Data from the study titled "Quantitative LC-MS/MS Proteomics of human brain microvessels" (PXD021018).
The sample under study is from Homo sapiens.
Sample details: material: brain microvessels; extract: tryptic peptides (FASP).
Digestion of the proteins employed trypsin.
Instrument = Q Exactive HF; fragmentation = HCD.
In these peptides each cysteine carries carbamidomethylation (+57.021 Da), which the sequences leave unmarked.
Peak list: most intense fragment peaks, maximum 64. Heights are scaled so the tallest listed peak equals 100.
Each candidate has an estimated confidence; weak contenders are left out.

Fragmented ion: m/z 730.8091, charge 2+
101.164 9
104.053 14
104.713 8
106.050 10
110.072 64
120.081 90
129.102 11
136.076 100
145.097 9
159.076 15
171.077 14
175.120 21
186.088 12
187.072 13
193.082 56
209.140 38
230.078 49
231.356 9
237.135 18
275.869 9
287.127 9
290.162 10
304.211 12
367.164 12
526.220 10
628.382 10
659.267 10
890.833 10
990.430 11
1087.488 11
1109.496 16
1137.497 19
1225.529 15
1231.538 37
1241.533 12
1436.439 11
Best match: NDGSAERPYFMSS, 0.99
Modifications: none; Intensity explained: 54%; Cleavages seen: 6 of 12; From protein: Choline transporter-like protein 2 (SLC44A2, Q8IWA5); Location: 678-690; Neutral mass: 1459.604 Da; Peptide ends: one end was not made by the enzyme
Assigned peaks: 104.053 immonium M | 106.050 y1 | 120.081 immonium F | 136.076 immonium Y | 159.076 internal SA | 193.082 y2 | 230.078 b2 | 990.430 b9 | 1087.488 y9 | 1109.496 a10 | 1137.497 b10 | 1231.538 y11